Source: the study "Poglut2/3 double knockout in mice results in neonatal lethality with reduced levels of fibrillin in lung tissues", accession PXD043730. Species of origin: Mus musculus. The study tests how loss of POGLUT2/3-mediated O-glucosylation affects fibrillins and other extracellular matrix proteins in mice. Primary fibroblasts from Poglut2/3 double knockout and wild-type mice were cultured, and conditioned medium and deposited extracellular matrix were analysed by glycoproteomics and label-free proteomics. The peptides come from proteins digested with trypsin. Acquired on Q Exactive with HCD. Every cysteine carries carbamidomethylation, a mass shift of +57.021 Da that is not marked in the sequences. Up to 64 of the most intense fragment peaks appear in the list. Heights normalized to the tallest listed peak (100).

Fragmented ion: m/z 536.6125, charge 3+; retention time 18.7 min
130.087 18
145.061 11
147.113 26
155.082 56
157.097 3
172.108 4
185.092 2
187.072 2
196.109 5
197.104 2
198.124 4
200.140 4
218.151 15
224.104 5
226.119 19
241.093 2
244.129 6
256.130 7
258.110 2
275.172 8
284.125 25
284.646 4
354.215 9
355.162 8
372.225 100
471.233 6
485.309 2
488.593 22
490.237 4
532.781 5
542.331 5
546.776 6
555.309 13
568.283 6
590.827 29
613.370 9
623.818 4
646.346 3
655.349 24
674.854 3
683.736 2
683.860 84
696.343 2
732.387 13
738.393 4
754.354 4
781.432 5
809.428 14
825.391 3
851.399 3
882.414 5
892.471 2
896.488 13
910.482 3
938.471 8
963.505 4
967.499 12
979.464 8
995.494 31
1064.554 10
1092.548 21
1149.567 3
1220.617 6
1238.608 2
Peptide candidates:
1) GSPGEAGRPGEAGLPGAK [very strong]
Modifications: none | Calculated monoisotopic mass: 1606.8063 Da | Bonds covered: 13 of 17 | Organism: Mus musculus | Order not shown by the fragments: G1-S2, G7-R8, P9-E11
Peak labels:
130.087 18 y1-17
145.061 11 b2
147.113 26 y1
155.082 56 PG internal
157.097 3 SP-28 internal
172.108 4 none
185.092 2 SP internal
187.072 2 GE internal
196.109 5 none
197.104 2 none
198.124 4 none
200.140 4 y2-18
218.151 15 y2
224.104 5 b3-18
226.119 19 PGA internal
241.093 2 none
244.129 6 none
256.130 7 none
258.110 2 GEA internal
275.172 8 y3
284.125 25 PGE internal
284.646 4 none
354.215 9 y4-18
355.162 8 PGEA internal
372.225 100 y4
471.233 6 none
485.309 2 y5
488.593 22 y16^3+
490.237 4 none
532.781 5 none
542.331 5 y6
546.776 6 none
555.309 13 y12^2+
568.283 6 PGEAGR internal
590.827 29 y13^2+
613.370 9 y7
623.818 4 none
646.346 3 y14-18^2+
655.349 24 y14^2+
674.854 3 y15-18^2+
683.736 2 none
683.860 84 y15^2+
696.343 2 none
732.387 13 y16^2+
738.393 4 none
754.354 4 none
781.432 5 none
809.428 14 none
825.391 3 none
851.399 3 none
882.414 5 none
892.471 2 none
896.488 13 y10
910.482 3 none
938.471 8 none
963.505 4 none
967.499 12 none
979.464 8 none
995.494 31 none
1064.554 10 none
1092.548 21 none
1149.567 3 none
1220.617 6 none
1238.608 2 none